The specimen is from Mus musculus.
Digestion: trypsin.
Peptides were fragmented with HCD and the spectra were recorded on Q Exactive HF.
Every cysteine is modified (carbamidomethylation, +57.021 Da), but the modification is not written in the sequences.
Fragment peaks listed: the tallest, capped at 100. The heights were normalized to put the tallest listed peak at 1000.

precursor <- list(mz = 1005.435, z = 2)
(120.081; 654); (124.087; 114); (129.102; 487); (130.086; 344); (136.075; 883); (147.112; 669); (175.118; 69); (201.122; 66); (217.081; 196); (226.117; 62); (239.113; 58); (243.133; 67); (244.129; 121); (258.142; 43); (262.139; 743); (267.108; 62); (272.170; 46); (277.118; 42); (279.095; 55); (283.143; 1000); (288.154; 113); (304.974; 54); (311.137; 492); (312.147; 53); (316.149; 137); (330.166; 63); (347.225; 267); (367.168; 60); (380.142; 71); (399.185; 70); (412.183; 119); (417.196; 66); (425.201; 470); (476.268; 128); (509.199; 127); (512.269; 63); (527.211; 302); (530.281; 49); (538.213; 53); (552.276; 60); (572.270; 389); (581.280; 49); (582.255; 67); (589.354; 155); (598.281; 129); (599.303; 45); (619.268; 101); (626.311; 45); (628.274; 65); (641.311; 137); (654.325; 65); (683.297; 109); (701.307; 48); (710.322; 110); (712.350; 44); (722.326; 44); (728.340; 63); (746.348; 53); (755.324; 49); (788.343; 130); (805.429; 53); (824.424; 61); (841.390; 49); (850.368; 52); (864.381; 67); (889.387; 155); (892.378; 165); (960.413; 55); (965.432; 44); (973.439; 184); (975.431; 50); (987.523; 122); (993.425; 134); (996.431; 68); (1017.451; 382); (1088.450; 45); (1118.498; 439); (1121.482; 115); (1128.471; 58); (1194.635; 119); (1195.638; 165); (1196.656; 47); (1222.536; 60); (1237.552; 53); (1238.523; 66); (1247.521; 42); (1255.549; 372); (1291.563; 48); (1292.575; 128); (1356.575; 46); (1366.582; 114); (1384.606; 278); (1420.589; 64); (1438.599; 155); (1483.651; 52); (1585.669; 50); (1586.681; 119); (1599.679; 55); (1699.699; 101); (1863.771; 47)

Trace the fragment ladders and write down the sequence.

The neutral mass of the precursor (m/z 1005.435, 2+) is 2008.855 Da.

Starting from water plus a proton (19.018), the y series reads from the C-terminus:
y1 147.112: +128.094 = K
y2 262.139: +115.027 = D
y3 425.201: +163.062 = Y
y4 572.270: +147.069 = F
y5 701.307: +129.037 = E
y6 788.343: +87.036 = S
y7 889.387: +101.044 = T
y8 960.413: +71.026 = A
y9 1017.451: +57.038 = G
y10 1118.498: +101.047 = T
y11 1255.549: +137.051 = H
y12 1384.606: +129.057 = E
Step from the last y ion to MH+: 625.26 = a stretch of undetermined residues

The b ions, taken from the N-terminus, build up from a proton (1.007):
b2 311.137: +310.130 = a mass that would fit F + Y
b3 412.183: +101.046 = T
b4 527.211: +115.028 = D
b6 755.324: +228.113 = a mass that would fit D + L/I, or E + V, or M + P
b7 892.378: +137.054 = H
b8 993.425: +101.047 = T
b 1121.482: +128.057 = a mass that would fit Q, or A + G
b 1222.536: +101.054 = T
b 1438.599: +216.063 = a mass that would fit D + T, or E + S
b 1585.669: +147.070 = F
b 1863.771: +278.102 = a mass that would fit D + Y, or F + M
MH+ less water exceeds the last b ion by 128.08, corresponding to K

Between the cleavages of b 527.211 and y 1384.606, by the precursor mass: 99.05 = V

Partial sequence: [310.130 Da]TDVEHTGATSEFYDK.

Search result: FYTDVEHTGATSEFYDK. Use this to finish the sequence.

310.130 Da is FY, whose residues add up to 310.132.
Peptide mass: 2008.869 Da (calculated).

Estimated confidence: almost certain
Fragment matches:
283.143,a(2)
136.075,immonium Y
262.139,y(2)
147.112,y(1)
120.081,immonium F
311.137,b(2)
129.102,y(1)-18
425.201,y(3)
1118.498,y(10)
572.270,y(4)
1017.451,y(9)
1255.549,y(11)
130.086,y(1)-17
527.211,b(4)
1384.606,y(12)
217.081,internal TD
892.378,b(7)
1438.599,b(13)
889.387,y(7)
316.149,internal TDV
993.425,b(8)
788.343,y(6)
509.199,b(4)-18
244.129,y(2)-18
412.183,b(3)
1121.482,b(10)
1366.582,y(12)-18
683.297,y(5)-18
619.268,y(11)-18^2
380.142,internal YTD
996.431,p-18^2
864.381,a(7)
1238.523,y(11)-17
628.274,y(11)^2
1420.589,b(13)-18
267.108,internal EH
1222.536,b(11)
367.168,internal HTGA
239.113,internal HT
960.413,y(8)
279.095,internal YD
1237.552,y(11)-18
1483.651,y(13)
850.368,y(15)^2
1585.669,b(14)
975.431,b(8)-18
755.324,b(6)
701.307,y(5)
1291.563,b(12)-18
1863.771,b(16)
965.432,a(8)
277.118,internal EF